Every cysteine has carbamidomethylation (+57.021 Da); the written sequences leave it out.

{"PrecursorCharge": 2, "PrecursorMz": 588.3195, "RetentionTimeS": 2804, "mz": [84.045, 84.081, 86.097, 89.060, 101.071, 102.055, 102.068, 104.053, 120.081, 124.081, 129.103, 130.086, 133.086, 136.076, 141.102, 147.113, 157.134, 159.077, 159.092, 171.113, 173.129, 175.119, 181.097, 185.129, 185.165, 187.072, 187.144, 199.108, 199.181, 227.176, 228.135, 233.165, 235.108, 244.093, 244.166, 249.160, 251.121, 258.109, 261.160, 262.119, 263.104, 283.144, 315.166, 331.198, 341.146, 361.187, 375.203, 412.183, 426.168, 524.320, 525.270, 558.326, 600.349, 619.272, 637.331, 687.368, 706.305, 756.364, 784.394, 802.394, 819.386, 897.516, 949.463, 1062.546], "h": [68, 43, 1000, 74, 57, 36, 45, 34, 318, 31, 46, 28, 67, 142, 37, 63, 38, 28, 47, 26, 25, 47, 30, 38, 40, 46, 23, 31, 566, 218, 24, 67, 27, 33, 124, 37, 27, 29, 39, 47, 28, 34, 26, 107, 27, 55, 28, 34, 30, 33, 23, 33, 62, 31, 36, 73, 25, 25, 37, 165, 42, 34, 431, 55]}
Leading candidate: LLFDENLSPK [0.99]
Mods: none
Molecular formula: C54H86N12O17
Calculated monoisotopic mass: 1174.6234 Da
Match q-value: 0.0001
Protein's organism: Synechocystis sp.
Peak assignments:
* 84.045 = Imm-E-H2O
* 84.081 = Imm-K-NH3
* 86.097 = Imm-L/I
* 102.055 = Imm-E
* 120.081 = Imm-F
* 129.103 = y1-H2O
* 130.086 = y1-NH3
* 147.113 = y1
* 199.181 = a2
* 227.176 = b2
* 228.135 = NL internal
* 233.165 = LF-CO internal
* 235.108 = FD-CO internal
* 244.093 = EN internal
* 244.166 = y2
* 261.160 = LF internal
* 263.104 = FD internal
* 315.166 = NLS internal
* 331.198 = y3
* 558.326 = y5
* 687.368 = y6
* 802.394 = y7
* 949.463 = y8
* 1062.546 = y9

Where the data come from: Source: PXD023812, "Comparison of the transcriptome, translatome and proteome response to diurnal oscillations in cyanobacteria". The sample was taken from Synechocystis sp. PCC 6803 substr. GT-I. Conditions of this sample: strain: PCC 6803 substrain GT-I; material: cells; medium: BG-11; setting: turbidostat photobioreactor, artificial day-night light regime, 7% CO2. Protein cleavage by trypsin. The fragmentation method was HCD, and the measurements were made on Q Exactive HF.